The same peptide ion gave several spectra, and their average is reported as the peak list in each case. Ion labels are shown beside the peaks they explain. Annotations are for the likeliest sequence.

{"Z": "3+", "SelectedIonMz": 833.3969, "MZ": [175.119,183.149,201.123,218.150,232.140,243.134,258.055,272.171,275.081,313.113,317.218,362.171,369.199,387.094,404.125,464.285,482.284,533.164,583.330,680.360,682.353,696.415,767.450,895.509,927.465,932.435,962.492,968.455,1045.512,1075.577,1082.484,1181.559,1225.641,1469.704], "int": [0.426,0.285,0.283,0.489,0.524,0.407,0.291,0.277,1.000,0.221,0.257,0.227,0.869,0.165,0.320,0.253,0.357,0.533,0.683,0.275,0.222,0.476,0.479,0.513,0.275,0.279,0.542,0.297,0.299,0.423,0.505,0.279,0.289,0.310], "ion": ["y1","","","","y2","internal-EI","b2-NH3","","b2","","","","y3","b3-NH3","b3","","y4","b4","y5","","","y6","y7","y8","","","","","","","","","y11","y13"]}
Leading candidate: NC[Carbamidomethyl]EEIAQLAEDC[Carbamidomethyl]GIQALTIHGR
P(correct): 0.99
Modified residues: carbamidomethylation on C2 and carbamidomethylation on C12; Molecular formula: C102H168N32O37S2; Theoretical neutral mass: 2497.1690 Da; Matched intensity: 57%; Backbone bonds with an ion: 13 of 21; From protein: tRNA-dihydrouridine synthase B (dusB, P0ABT5); Location: 150-171

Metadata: The sample is from Escherichia coli. Spectra were acquired by HCD fragmentation.